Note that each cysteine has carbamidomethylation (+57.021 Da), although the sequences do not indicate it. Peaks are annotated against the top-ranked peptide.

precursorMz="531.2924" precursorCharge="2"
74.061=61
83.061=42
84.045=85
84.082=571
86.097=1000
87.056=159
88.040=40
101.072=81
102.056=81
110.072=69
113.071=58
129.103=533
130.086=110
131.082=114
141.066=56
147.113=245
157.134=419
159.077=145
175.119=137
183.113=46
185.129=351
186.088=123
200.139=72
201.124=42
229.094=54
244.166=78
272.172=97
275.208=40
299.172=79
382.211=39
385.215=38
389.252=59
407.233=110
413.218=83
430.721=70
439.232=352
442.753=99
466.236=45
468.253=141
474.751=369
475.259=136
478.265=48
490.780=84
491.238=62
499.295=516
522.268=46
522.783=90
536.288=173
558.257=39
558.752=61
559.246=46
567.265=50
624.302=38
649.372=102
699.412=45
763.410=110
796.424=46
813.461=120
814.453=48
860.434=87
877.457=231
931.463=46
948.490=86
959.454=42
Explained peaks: y1 +K 147.113; y2 +K 275.208; y3 +N 389.252; y4 +M[Oxidation] 536.288; y5 +I 649.372; y6 +N 763.410; y6(2+) 382.211; y7 +N 877.457; y7(2+) 439.232; y8 +A 948.490; y8(2+) 474.751; b2 +LA 185.129; b3 +N 299.172; b4 +N 413.218; y1-H2O 129.103; y1-NH3 130.086; y6-CH4SO 699.412; y7-CH4SO 813.461; y7-NH3 860.434; y7-CH4SO(2+) 407.233; y7-NH3(2+) 430.721; y8-NH3 931.463; y8-CH4SO(2+) 442.753; y8-NH3(2+) 466.236; a2 157.134; prec-CH4SO(2+) 499.295; prec-NH3(2+) 522.783; internal-AN 186.088; internal-NN 229.094; immonium K-NH3 84.082; immonium L/I 86.097; immonium N 87.056
Rank 1: LANNIM[Oxidation]NKK (secure, 99%)
Modifications: oxidation on M6
Chemical formula: C44H80N14O14S
Calculated monoisotopic mass: 1060.5699 Da
Explained intensity: 75%
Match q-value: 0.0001
Species: Saccharomyces cerevisiae
Observed mass: 1060.570 Da
Order not fixed by the main ion series: none

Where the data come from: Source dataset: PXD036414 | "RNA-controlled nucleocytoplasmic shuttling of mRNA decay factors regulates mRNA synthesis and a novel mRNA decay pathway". In terms of species, the sample is from Saccharomyces cerevisiae. Recorded for this sample: treatment: anti-FLAG pull-down (bait Xrn1-FLAG); extract: SDS-PAGE in-gel tryptic digest. Peptides were generated by digestion with trypsin. Fragmentation was carried out by HCD, with Q Exactive as the instrument.